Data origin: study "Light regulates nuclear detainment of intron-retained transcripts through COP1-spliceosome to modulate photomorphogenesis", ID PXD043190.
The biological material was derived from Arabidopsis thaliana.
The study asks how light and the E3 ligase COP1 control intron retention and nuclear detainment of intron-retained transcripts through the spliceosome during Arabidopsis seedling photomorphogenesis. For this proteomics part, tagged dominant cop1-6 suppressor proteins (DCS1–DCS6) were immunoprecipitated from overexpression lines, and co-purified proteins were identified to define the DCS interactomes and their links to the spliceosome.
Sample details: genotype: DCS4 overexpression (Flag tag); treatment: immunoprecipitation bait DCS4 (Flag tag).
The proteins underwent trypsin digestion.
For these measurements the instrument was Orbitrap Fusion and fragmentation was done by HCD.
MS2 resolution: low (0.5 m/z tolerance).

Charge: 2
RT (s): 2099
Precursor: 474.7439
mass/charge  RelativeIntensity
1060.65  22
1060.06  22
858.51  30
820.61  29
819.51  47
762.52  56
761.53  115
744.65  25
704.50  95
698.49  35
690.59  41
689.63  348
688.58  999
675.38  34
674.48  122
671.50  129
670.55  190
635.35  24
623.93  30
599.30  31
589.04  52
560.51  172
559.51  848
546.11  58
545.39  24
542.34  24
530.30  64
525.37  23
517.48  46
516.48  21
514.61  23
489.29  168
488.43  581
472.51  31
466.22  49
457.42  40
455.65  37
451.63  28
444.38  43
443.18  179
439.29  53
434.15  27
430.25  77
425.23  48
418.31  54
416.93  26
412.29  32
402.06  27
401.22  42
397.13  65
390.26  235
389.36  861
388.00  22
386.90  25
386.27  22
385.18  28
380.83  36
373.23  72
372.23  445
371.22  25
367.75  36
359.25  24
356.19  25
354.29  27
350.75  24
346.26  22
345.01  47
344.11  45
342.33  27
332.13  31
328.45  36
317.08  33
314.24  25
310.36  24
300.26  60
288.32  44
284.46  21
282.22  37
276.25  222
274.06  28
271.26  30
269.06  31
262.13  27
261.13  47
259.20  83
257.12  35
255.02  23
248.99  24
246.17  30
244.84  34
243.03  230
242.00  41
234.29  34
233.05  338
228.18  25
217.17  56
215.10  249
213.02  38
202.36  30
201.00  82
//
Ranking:
  EMEAVLTR [99%]
PTMs: none
Molecular formula: C39H69N11O14S
Theoretical neutral mass: 947.4746 Da
Order not shown by the fragments: T7-R8
Fragment matches: 233.05 [a2], 259.20 [y2-NH3], 261.13 [b2], 276.25 [y2], 372.23 [b3-H2O], 373.23 [b3-H2O iso1], 389.36 [y3], 390.26 [b3], 443.18 [b4-H2O], 444.38 [b4-H2O iso1], 488.43 [y4], 489.29 [y4 iso1], 542.34 [b5-H2O], 559.51 [y5], 560.51 [y5 iso1], 670.55 [y6-H2O], 688.58 [y6], 689.63 [y6 iso1], 819.51 [y7], 820.61 [y7 iso1]